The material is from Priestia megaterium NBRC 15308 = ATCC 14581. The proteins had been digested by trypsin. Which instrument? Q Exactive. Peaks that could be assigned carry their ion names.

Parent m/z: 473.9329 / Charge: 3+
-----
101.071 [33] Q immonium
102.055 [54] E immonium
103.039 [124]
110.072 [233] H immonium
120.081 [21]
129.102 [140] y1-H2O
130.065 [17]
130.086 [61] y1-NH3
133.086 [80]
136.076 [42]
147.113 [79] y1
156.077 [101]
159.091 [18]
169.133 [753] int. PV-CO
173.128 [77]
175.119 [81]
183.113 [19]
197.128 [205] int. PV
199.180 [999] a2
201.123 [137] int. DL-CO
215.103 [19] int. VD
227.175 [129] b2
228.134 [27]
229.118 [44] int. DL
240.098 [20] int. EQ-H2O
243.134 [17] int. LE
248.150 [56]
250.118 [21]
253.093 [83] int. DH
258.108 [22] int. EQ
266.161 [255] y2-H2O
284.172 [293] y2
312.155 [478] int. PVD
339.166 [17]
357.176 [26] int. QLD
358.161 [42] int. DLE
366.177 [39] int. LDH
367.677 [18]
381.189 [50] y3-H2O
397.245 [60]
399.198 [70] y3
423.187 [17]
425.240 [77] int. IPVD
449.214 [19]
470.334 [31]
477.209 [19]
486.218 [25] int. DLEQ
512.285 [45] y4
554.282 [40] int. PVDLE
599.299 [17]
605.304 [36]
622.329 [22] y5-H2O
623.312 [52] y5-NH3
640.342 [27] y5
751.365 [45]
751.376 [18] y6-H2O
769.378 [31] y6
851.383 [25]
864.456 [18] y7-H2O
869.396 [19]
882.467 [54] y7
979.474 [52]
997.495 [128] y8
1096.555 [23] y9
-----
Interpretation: IIPVDLEQLDHK (confidence 99%)
Chemical formula: C64H106N16O20; Calculated mass: 1418.7769 Da; Precursor mass error: -0.0 ppm; Organism: Priestia megaterium